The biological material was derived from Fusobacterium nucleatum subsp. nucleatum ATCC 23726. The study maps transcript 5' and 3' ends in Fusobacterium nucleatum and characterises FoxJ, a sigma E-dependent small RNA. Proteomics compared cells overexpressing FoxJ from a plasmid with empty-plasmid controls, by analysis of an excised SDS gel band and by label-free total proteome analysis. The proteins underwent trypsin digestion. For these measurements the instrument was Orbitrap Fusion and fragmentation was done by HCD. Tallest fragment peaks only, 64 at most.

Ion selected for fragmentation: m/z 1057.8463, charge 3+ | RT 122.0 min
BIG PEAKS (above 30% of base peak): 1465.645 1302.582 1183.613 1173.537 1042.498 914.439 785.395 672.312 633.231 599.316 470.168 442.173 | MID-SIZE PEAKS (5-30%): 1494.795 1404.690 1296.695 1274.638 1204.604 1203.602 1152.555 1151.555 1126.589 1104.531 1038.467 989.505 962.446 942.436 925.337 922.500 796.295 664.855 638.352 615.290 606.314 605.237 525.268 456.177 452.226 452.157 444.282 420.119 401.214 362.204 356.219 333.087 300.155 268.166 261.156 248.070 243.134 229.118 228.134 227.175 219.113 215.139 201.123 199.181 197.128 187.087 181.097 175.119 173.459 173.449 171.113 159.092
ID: FAVNNGEGVAWLSC(cam)GDPTLGGFGGGLLYTNK, good
Modified residues: carbamidomethylation on C14 | Formula: C142H211N37O44S | Monoisotopic mass: 3170.5131 Da | Explained intensity: 16% | Bond coverage: 10 of 30 | Protein: FAD dependent oxidoreductase (fixC, D5REM2) | Residues: 201-231 | Taxon: Fusobacterium nucleatum | Neutral mass: 3170.517 Da | Order not fixed by the main ion series: F1-A2, V3-D16, P17-T18, G21-F22, G23-L26, N30-K31
Ion assignments: 159.092: imm W, 219.113: b2, 261.156: y2, 362.204: y3, 525.268: y4, 638.352: y5, 922.500: y9, 942.436: b10-NH3, 1126.589: y11, 1183.613: y12, 1296.695: y13, 1494.795: y15